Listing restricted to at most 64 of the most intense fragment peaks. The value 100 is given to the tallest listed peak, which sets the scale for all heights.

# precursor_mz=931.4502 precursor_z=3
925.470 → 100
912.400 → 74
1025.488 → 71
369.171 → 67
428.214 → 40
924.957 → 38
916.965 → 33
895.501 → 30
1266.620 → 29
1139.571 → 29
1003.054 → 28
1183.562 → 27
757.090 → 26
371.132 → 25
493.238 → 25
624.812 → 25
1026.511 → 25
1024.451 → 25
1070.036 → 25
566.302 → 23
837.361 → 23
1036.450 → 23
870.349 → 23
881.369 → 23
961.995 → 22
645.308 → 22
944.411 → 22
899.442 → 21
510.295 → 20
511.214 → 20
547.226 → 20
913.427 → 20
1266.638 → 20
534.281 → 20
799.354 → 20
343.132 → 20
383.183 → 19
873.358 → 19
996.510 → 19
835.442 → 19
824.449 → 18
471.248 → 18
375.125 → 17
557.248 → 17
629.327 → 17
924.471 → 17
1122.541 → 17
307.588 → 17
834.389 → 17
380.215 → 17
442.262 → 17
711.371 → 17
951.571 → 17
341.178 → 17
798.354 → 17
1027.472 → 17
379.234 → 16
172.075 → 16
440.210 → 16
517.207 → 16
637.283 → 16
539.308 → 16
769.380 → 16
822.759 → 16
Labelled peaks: 428.214: b4; 557.248: b5; 624.812: y10-H2O^2+; 798.354: y6; 912.400: y7; 924.957: y16^2+; 944.411: b9; 1024.451: b10-NH3; 1025.488: y8; 1266.620: y10
Best candidate: DVNVEMNAAPGVDLTQLLNNMRSQY (high, 90%)
Monoisotopic mass: 2791.3269 Da
Mass error: +0.7 ppm
Matched intensity: 23%
Cleavages seen: 7 of 24
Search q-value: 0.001
Specificity: one end was not made by the enzyme
Order not shown by the fragments: D1-V4, M6-A9, P10-T15, Q16-L17, N20-Y25

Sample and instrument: The sample: organism: adeno-associated virus (recombinant vector); material: purified recombinant AAV vector preparation. Digest: Asp-N. Which instrument? timsTOF fleX MALDI-2.